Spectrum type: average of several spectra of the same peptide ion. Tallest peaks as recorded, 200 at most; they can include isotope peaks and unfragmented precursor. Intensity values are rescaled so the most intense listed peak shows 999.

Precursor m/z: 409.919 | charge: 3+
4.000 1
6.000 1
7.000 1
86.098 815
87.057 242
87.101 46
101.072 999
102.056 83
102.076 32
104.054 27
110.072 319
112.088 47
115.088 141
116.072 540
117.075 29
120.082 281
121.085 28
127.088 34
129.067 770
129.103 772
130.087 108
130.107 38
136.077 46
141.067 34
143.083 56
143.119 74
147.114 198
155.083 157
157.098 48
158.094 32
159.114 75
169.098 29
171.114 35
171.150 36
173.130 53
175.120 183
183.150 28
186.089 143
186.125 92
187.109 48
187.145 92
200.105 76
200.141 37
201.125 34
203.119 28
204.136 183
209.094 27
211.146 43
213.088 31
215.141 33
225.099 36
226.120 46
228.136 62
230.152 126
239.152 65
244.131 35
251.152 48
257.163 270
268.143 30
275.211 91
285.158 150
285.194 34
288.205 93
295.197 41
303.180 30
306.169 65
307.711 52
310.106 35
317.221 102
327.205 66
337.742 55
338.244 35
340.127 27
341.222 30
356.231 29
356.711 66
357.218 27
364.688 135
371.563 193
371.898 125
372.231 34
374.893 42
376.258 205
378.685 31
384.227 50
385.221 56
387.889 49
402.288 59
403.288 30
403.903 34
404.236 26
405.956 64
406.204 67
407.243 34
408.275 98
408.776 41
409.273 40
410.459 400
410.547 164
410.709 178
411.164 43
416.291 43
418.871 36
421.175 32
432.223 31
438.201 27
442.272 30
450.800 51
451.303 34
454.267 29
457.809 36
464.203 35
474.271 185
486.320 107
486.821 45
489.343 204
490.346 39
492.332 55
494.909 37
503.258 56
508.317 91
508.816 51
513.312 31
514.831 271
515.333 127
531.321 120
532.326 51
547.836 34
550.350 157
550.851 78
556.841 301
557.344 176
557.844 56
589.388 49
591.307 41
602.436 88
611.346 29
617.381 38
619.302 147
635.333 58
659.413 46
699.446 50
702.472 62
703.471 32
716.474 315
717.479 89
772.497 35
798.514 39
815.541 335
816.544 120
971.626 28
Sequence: GAAGGVVNIITKK, 99%
Calculated monoisotopic mass: 1226.7347 Da; Matched intensity: 45%; Backbone bonds with an ion: 10 of 12; Source protein: Ferrienterobactin receptor (fepA, P05825); Order taken from the database: G1-A2, N8-I9
Ion assignments:
86.10 immonium L/I
87.06 immonium N
87.10 immonium L/I iso1
101.07 a2
102.08 a2 iso1
129.07 b2
129.10 y1-18
130.09 y1-17
130.11 y1-18 iso1
147.11 y1
186.09 internal-AGG
200.11 b3
275.21 y2
285.16 internal-AGGV
327.21 internal-VNI
341.22 internal-NII
376.26 y3
408.28 y7^2+
408.78 y7^2+ iso1
409.27 y7^2+ iso2
442.27 internal-NIIT
457.81 y8^2+
486.32 y9^2+
486.82 y9^2+ iso1
489.34 y4
490.35 y4 iso1
514.83 y10^2+
515.33 y10^2+ iso1
550.35 y11^2+
550.85 y11^2+ iso1
699.45 y6-17
716.47 y6
717.48 y6 iso1
798.51 y7-17
815.54 y7
816.54 y7 iso1
971.63 y9

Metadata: The biological source of the sample is Escherichia coli. Frag. method: HCD.